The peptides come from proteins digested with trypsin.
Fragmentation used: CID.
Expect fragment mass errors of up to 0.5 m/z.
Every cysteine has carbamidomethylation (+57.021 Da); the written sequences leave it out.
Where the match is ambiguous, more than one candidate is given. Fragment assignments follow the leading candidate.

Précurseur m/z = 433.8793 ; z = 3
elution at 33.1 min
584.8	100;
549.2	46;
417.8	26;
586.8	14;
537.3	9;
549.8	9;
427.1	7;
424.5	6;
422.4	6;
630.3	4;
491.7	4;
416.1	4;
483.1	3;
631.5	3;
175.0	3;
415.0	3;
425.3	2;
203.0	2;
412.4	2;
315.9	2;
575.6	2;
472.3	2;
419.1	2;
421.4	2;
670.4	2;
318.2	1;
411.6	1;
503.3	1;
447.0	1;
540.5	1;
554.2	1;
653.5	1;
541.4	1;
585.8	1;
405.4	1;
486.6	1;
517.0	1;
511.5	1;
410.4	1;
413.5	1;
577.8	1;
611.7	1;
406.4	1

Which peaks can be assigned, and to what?
mz,ion
584.8,y10 2+
549.2,y9 2+
537.3,b9 2+
427.1,y7 2+
630.3,y5
491.7,y8 2+
175.0,a2
203.0,b2
315.9,y5 2+

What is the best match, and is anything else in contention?
1. MADESK(+8.01)FEQAK(+8.01) (99%)

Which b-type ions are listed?
b2 and b9.

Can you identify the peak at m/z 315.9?
The ion at m/z 315.9 is y5 2+, corresponding to the last 5 residues (FEQAK), charge 2+.